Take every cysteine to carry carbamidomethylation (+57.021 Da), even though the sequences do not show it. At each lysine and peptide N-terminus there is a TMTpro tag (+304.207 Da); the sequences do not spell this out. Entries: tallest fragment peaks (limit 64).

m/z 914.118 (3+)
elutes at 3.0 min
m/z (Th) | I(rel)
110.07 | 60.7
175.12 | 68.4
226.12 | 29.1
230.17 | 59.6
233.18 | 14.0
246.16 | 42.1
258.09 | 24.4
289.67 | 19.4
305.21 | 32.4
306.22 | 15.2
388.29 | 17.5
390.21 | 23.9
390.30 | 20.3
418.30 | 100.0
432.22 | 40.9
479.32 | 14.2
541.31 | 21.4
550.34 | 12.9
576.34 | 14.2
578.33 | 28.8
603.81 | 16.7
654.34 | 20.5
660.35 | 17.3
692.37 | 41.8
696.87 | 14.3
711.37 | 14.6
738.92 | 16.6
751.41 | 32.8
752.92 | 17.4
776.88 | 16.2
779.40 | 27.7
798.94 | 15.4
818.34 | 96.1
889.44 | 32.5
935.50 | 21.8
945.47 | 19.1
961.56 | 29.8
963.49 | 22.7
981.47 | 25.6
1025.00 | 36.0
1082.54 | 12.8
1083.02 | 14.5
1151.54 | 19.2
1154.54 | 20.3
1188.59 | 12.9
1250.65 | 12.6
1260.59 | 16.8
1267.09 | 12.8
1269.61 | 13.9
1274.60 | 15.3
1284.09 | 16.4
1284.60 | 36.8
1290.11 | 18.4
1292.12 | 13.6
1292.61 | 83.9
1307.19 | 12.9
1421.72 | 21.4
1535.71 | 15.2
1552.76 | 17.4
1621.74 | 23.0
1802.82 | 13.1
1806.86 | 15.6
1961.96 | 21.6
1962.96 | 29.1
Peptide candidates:
* LCNSPSPQMNGKPCEGEAR (99%)
PTMs: only the fixed ones | Chemical formula: C100[13C]14H188N30[15N]4O37S3 | Matched intensity: 55% | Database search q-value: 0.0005 | Measured neutral mass: 2739.332 Da | Stretches of unproven order: P5-S6, P7-Q8, P13-E15, G16-E17
Peak annotations: 175.12 y1, 226.12 int PQ, 246.16 y2, 258.09 int PC, 305.21 intact tag, 390.30 a1, 418.30 b1, 432.22 y4, 550.34 a2, 578.33 b2, 654.34 y9^2, 692.37 b3, 711.37 y10^2, 751.41 a4, 776.88 y11^2, 779.40 b4, 818.34 y7, 889.44 y13^2, 945.47 b6-H2O, 963.49 b6, 981.47 y15^2, 1025.00 y16^2, 1188.59 b8, 1250.65 y8, 1274.60 b18-H2O^2, 1421.72 y10, 1535.71 y11-NH3, 1552.76 y11, 1961.96 y15, 1962.96 y15 M+1

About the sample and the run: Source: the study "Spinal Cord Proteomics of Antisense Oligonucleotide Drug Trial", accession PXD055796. Sample: Homo sapiens. Experimental condition: run type: fraction series; material: spinal cord tissue; extract: high-pH reversed-phase peptide fraction; fraction: 86. Enzyme: trypsin. Fragment spectra were generated by HCD and measured on Orbitrap Astral.